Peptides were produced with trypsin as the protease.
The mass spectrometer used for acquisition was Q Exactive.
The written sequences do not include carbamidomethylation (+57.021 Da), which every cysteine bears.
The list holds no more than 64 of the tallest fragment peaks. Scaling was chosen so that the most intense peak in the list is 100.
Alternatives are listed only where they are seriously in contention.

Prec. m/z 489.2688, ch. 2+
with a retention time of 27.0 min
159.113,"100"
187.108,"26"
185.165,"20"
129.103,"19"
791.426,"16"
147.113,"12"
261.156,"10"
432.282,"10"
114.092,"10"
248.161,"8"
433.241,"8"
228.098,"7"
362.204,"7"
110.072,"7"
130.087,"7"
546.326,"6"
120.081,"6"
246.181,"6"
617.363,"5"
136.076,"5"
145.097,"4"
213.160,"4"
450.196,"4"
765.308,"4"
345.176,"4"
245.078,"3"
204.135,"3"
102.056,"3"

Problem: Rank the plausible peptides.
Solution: SVSSALANTK
Certainty: firm
Not ruled out: none

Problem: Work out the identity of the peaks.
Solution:
y1+ +K	147.11
y2+ +T	248.16
y3+ +N	362.20
y4+ +A	433.24
y5+ +L	546.33
y6+ +A	617.36
y8+ +SS	791.43
b2+ +SV	187.11
y1-H2O+	129.10
y1-NH3+	130.09
y3-NH3+	345.18
a2+	159.11

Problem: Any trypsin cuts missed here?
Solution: None were missed.

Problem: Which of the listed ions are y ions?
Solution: y1, y2, y3, y4, y5, y6 and y8.